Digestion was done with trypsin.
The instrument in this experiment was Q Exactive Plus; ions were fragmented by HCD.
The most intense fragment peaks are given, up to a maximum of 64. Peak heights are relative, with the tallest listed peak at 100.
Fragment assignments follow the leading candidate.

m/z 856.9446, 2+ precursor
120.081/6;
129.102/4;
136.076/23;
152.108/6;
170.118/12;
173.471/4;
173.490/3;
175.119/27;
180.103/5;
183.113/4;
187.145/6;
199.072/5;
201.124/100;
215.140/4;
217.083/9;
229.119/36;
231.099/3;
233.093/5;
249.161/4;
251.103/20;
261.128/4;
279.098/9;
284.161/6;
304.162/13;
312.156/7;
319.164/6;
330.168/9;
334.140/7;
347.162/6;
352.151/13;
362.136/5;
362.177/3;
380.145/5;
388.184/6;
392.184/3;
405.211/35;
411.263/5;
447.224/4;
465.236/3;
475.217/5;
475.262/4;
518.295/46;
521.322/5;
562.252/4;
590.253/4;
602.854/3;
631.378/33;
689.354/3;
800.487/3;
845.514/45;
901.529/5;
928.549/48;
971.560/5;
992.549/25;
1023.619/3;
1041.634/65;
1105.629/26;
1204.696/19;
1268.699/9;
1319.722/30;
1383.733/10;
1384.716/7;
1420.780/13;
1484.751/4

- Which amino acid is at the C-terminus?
  That is arginine (R).

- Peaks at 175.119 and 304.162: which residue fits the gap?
  The residue matching the gap of 129.043 is glutamate (E), residue mass 129.043.

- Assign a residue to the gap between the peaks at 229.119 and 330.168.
  The distance between the peaks is 101.049, which fits the residue mass of threonine (T), 101.048.

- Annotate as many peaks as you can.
  136.08 = immonium Y | 175.12 = y1 | 187.15 = int. LT-CO | 199.07 = int. TD-H2O | 201.12 = a2 | 215.14 = int. LT | 217.08 = int. TD | 229.12 = b2 | 231.10 = int. TE | 251.10 = int. DY-CO | 261.13 = int. LM[Oxidation] | 279.10 = int. DY | 304.16 = y2 | 312.16 = b3-H2O | 330.17 = b3 | 362.14 = int. TDY-H2O | 362.18 = int. M[Oxidation]K[hydroxyisobutyryl] | 380.15 = int. TDY | 388.18 = y3-NH3 | 392.18 = int. DYL | 405.21 = y3 | 475.26 = int. LM[Oxidation]K[hydroxyisobutyryl] | 518.30 = y4 | 590.25 = b5-H2O | 631.38 = y5 | 845.51 = y6 | 928.55 = y7-CH4SO | 992.55 = y7 | 1041.63 = y8-CH4SO | 1105.63 = y8 | 1204.70 = y9-CH4SO | 1268.70 = y9 | 1319.72 = y10-CH4SO | 1383.73 = y10 | 1420.78 = y11-CH4SO | 1484.75 = y11

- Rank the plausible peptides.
  1. DLTDYLM[Oxidation]K[hydroxyisobutyryl]ILTER (highly likely, 90%)

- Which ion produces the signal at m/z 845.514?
  At m/z 845.514: y6, corresponding to the last 6 residues (KILTER), charge 1+.

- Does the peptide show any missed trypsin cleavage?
  No.

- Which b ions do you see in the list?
  b2 and b3.

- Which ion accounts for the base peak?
  m/z 201.124 is due to a2, that is, the first 2 residues (DL), charge 1+, minus CO.